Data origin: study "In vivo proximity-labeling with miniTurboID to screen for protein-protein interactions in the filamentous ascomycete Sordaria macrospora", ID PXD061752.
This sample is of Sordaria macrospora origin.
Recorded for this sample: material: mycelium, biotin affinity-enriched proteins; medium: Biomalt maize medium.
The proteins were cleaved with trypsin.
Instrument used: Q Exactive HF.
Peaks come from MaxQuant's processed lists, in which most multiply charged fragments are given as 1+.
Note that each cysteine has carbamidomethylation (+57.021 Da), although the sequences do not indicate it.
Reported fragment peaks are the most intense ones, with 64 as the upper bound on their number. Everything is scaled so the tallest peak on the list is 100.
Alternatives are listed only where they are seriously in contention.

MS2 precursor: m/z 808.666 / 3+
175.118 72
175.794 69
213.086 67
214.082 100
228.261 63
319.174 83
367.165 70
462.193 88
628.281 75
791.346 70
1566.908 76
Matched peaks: {"y1": 175.12, "y3": 319.17, "y6": 628.28, "y7": 791.35, "b3-H2O": 214.08, "internal PD": 213.09}
Plausible peptides:
1) SSGYTPDGGYSETTTEYGHDGSR (low, 60%)
2) another sequence or form (low, 40%)